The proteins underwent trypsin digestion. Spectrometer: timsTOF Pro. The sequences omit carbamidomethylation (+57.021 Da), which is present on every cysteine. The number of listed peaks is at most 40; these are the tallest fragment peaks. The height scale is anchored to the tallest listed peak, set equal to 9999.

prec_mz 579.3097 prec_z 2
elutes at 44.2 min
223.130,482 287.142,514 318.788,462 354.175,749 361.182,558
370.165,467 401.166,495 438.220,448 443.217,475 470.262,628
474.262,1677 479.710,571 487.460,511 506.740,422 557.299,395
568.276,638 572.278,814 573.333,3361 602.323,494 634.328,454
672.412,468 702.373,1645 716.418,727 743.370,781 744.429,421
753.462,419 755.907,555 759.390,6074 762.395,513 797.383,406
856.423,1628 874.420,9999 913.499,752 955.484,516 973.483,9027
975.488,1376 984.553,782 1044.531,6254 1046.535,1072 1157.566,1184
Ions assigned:
  361.182 y3 +EGR
  474.262 y4 +L
  573.333 y5 +V
  702.373 y6 +E
  759.390 y7 +G
  874.420 y8 +D
  973.483 y9 +V
  1044.531 y10 +A
  856.423 y8-18
  955.484 y9-18
  401.166 internal-VDGE
Best match: IAVDGEVLEGR, probability 99%
Modified residues: none
Bond coverage: 8 of 10
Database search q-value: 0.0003
Neutral mass: 1156.605 Da
Stretches of unproven order: E9-R11